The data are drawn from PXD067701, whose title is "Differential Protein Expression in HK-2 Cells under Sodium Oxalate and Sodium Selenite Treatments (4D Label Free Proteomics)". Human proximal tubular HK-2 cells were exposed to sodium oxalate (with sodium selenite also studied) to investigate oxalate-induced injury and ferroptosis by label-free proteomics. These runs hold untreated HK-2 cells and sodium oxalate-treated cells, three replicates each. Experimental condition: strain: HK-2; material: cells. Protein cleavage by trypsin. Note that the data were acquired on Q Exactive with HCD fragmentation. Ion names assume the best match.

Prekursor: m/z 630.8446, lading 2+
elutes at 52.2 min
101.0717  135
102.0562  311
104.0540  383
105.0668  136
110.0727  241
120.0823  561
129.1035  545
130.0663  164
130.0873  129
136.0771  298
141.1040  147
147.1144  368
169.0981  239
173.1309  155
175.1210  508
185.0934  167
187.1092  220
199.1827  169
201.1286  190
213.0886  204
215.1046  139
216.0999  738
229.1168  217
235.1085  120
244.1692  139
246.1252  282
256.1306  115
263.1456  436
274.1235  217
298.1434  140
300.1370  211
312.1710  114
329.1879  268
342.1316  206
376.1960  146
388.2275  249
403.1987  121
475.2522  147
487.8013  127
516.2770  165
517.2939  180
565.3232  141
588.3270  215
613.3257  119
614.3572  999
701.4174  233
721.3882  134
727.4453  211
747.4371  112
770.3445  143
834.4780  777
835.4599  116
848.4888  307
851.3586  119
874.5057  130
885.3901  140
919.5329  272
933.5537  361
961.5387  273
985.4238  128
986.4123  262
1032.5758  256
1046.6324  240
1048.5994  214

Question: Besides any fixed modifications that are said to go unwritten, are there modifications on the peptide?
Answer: The answer is no.

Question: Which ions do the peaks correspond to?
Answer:
Imm-M 104.0540
Imm-F 120.0823
y1-H2O 129.1035
y1-NH3 130.0873
y1 147.1144
int(PAS) 256.1306
b3 300.1370
int(PASF) 403.1987
y5 517.2939
y11(2+) 565.3232
y6 614.3572
y7 727.4453
y8 874.5057
y9 961.5387
y10 1032.5758

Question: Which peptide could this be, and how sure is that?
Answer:
#1 MPASFLPPSSVK	99%

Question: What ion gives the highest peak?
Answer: m/z 614.3572 is identified as y6, representing the last 6 residues (PPSSVK), charge 1+.